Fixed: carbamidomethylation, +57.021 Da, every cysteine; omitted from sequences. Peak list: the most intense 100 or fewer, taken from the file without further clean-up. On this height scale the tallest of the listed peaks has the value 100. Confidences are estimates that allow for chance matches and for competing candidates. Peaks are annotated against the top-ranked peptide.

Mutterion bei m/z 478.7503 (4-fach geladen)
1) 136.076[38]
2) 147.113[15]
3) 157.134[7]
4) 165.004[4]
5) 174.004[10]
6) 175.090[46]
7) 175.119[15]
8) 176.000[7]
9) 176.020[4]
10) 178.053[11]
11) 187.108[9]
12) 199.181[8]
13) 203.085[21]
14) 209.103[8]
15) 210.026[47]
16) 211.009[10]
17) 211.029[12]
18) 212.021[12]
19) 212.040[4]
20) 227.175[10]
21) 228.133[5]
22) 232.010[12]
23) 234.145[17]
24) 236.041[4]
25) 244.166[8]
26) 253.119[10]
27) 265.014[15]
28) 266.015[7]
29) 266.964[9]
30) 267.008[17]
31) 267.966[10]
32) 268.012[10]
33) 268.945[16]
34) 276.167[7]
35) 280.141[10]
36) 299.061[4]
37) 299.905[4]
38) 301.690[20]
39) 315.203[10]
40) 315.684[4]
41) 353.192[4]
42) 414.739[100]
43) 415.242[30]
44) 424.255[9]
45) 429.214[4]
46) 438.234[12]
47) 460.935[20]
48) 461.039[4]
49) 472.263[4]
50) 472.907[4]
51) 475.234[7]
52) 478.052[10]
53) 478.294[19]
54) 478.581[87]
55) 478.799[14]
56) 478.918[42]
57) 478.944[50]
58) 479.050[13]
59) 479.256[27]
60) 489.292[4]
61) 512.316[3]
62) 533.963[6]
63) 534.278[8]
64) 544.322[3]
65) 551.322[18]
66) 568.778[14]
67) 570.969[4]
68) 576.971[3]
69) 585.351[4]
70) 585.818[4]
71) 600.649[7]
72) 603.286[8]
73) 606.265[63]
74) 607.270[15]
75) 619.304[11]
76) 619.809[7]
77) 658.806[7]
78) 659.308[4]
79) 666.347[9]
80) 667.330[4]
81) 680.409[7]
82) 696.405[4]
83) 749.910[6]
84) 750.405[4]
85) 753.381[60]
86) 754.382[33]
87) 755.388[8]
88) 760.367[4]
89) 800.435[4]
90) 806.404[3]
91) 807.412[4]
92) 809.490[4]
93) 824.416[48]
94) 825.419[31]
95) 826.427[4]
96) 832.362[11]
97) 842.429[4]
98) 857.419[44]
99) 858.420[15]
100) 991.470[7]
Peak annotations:
| m/z | ion |
|---|---|
| 857.419 | y8 |
| 136.076 | imm. Y |
| 147.113 | y1 |
| 858.420 | y8 13C |
| 568.778 | y11++ |
| 619.304 | y12++ |
| 315.203 | y3 |
| 619.809 | y12++ 13C |
| 475.234 | y4 |
| 760.367 | y7 |
| 429.214 | y8++ |
| 512.316 | b5 |
Call: LKAAQYTAAHPGEVCPAK (very likely, 90%)
Chemical formula: C84H134N24O25S | Monoisotopic mass: 1910.9673 Da | Precursor error: +2.5 ppm | Cleavages seen: 8 of 17 | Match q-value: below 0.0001 | Source protein: Alkyl hydroperoxide reductase C (ahpC, Q02UU0) | Location: 152-169 | Stretches of unproven order: L1-Q5, A8-H10, G12-V14, P16-A17

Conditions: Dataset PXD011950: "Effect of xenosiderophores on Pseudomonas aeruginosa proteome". Taxon: Pseudomonas aeruginosa PAO1. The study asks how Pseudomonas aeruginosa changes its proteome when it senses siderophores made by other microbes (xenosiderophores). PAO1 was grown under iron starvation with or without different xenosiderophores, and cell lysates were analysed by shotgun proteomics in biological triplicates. Sample conditions: strain: PAO1; material: cell lysate; medium: iron-starvation medium. Cleavage enzyme: trypsin. Spectra from Q Exactive.